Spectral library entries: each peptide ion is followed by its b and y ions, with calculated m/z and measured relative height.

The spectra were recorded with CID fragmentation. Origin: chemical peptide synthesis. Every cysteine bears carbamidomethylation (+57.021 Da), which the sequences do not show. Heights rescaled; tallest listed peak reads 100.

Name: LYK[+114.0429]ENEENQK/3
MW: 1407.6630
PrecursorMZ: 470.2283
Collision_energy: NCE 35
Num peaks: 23
147.113 3 y1
195.111 1 y3++
259.632 3 y4++
275.171 4 y2
277.155 21 b2
324.153 11 y5++
381.175 19 y6++
381.693 21 b5++
389.214 38 y3
445.696 29 y7++
446.214 58 b6++
510.735 17 b7++
518.257 87 y4
519.293 29 b3
566.765 84 y8++
567.757 22 b8++
631.786 17 b9++
647.299 40 y5
648.335 100 b4
761.342 6 y6
762.378 10 b5
890.385 1 y7
891.421 3 b6

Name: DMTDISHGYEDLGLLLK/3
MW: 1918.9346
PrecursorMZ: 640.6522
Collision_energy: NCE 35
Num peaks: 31
247.075 7 b2
260.197 2 y2
348.122 3 b3
373.281 2 y3
450.774 1 y8++
463.149 2 b4
486.365 2 y4
510.708 5 b9++
532.305 1 y9++
543.386 23 y5
560.816 2 y10++
575.229 10 b10++
576.233 5 b5
629.346 37 y11++
656.471 6 y6
663.265 2 b6
672.862 17 y12++
689.285 7 b12++
717.796 2 b13++
729.404 8 y13++
771.497 13 y7
774.338 3 b14++
786.917 36 y14++
800.324 1 b7
830.880 5 b15++
837.441 100 y15++
887.422 8 b16++
900.540 13 y8
1020.409 2 b9
1120.625 2 y10
1264.479 2 b11

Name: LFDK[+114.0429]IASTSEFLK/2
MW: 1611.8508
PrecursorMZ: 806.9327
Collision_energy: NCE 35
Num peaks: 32
260.197 4 y2
261.160 10 b2
362.697 2 y6++
376.187 29 b3
401.727 13 b6++
406.213 4 y7++
407.265 11 y3
445.243 3 b7++
495.766 6 b8++
498.274 2 y9++
536.308 13 y4
539.282 3 b9++
603.804 25 b10++
618.325 28 b4
619.343 31 y10++
623.340 24 y5
677.338 61 b11++
724.388 25 y6
731.409 65 b5
733.880 66 b12++
750.391 60 y12++
811.420 11 y7
882.457 100 y8
889.478 10 b7
990.525 10 b8
995.541 53 y9
1077.557 9 b9
1206.600 10 b10
1237.679 17 y10
1352.706 29 y11
1353.668 21 b11
1466.753 10 b12

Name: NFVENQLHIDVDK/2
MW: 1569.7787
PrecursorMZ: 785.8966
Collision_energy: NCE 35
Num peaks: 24
262.140 20 y2
361.187 48 b3
476.235 46 y4
490.230 8 b4
491.741 4 b8++
541.285 8 y9++
548.283 4 b9++
589.319 40 y5
604.273 8 b5
605.796 8 b10++
655.330 100 b11++
712.844 6 b12++
726.378 66 y6
728.875 20 y12++
732.331 30 b6
839.462 38 y7
845.415 14 b7
967.521 18 y8
982.474 34 b8
1081.564 58 y9
1095.558 42 b9
1210.606 90 y10
1309.675 58 y11
1424.680 20 b12